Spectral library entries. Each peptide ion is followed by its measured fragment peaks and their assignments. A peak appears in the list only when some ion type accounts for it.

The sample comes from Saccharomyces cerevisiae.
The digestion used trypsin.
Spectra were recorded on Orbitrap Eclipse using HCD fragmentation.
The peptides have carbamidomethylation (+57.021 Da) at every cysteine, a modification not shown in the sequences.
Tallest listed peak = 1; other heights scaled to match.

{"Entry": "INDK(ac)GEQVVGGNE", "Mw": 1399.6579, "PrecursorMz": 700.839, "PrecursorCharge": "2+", "mz_array": [126.0916, 143.1185, 148.0605, 200.1399, 228.1351, 229.0941, 244.0935, 245.0774, 262.1040, 315.1306, 319.1254, 343.1613, 357.1781, 358.1364, 359.1207, 376.1473, 400.1850, 414.2003, 456.2457, 458.1907, 475.2180, 513.2674, 570.2888, 682.3066, 684.3368, 692.3212, 813.3706, 827.3907, 908.4456, 909.4340, 926.4617], "intensity_array": [1.00, 0.06, 0.10, 0.06, 0.11, 0.10, 0.09, 0.23, 0.22, 0.06, 0.08, 0.06, 0.08, 0.09, 0.17, 0.14, 0.11, 0.16, 0.17, 0.09, 0.16, 0.13, 0.09, 0.08, 0.08, 0.06, 0.08, 0.24, 0.09, 0.12, 0.20], "label": ["imm(K(ac)-NH3)", "imm(K(ac))", "y1", "a2", "b2", "internal-GGN", "y2-H2O", "y2-NH3", "y2", "internal-GEQ", "y3", "b3", "internal-K(ac)GE", "y4-H2O", "y4-NH3", "y4", "internal-NDK(ac)", "b7++", "internal-EQVV", "y5-NH3", "y5", "b4", "b5", "b6-NH3", "y7-H2O", "prec-NH3++", "y8-H2O", "b7", "b8-H2O", "b8-NH3", "b8"]}
ID confidence: 99%

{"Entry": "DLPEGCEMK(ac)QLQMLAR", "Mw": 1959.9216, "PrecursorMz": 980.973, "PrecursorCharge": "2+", "mz_array": [175.1195, 199.1080, 201.1238, 218.0614, 227.1032, 246.1570, 284.1250, 290.0812, 326.1713, 347.1029, 359.2412, 444.1546, 490.2818, 573.1988, 618.3404, 704.2378, 731.4229, 857.9085, 858.4034, 859.4824, 866.9131, 1029.5876, 1160.6283, 1289.6699, 1449.7040, 1506.7279, 1635.7699, 1732.8190], "intensity_array": [0.36, 0.35, 0.29, 0.06, 0.41, 0.30, 0.27, 0.09, 0.08, 0.09, 0.25, 0.22, 0.41, 0.27, 0.52, 0.09, 0.61, 0.12, 0.19, 0.81, 0.75, 0.80, 0.76, 0.52, 0.33, 1.00, 0.32, 0.20], "label": ["y1", "internal-PE-CO", "a2", "internal-GC", "internal-PE", "y2", "internal-PEG", "internal-CE", "b3", "internal-EGC", "y3", "internal-PEGC", "y4", "internal-PEGCE", "y5", "internal-PEGCEM", "y6", "y14-H2O++", "b14++", "y7", "y14++", "y8", "y9", "y10", "y11", "y12", "y13", "y14"]}
ID confidence: 99%

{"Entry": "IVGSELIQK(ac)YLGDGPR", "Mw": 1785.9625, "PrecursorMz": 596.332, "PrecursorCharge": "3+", "mz_array": [175.1196, 185.1654, 213.1606, 225.1242, 242.1505, 243.1346, 256.0937, 270.1818, 272.1727, 274.1044, 299.1725, 306.1826, 329.1941, 330.1667, 334.1775, 373.1730, 387.1886, 412.2561, 444.2217, 458.2620, 468.2463, 474.2535, 484.2170, 486.2570, 501.2428, 505.7984, 529.2767, 538.2815, 571.3466, 581.3295, 599.3412, 614.3267, 712.4259, 777.3899, 840.4830, 947.4949, 1010.5883, 1057.5486, 1058.5292, 1075.5536, 1188.6370], "intensity_array": [0.07, 0.80, 1.00, 0.04, 0.05, 0.04, 0.09, 0.03, 0.03, 0.10, 0.06, 0.05, 0.60, 0.03, 0.03, 0.03, 0.20, 0.04, 0.10, 0.06, 0.07, 0.03, 0.03, 0.16, 0.87, 0.04, 0.12, 0.04, 0.07, 0.08, 0.23, 0.68, 0.09, 0.73, 0.11, 0.41, 0.09, 0.04, 0.13, 0.32, 0.11], "label": ["y1", "a2", "b2", "internal-EL-H2O", "internal-IQ", "internal-EL", "internal-GSE-H2O", "b3", "y2", "internal-GSE", "internal-QK(ac)", "internal-K(ac)Y-CO", "y3", "internal-SEL", "internal-K(ac)Y", "internal-VGSE", "internal-GSEL", "internal-IQK(ac)", "y4", "a5", "b5-H2O", "y8++", "y5-NH3", "b5", "y5", "b9++", "y9-H2O++", "y9++", "a6", "b6-H2O", "b6", "y6", "b7", "y7", "b8", "y8", "b9", "y9-H2O", "y9-NH3", "y9", "y10"]}
ID confidence: 99%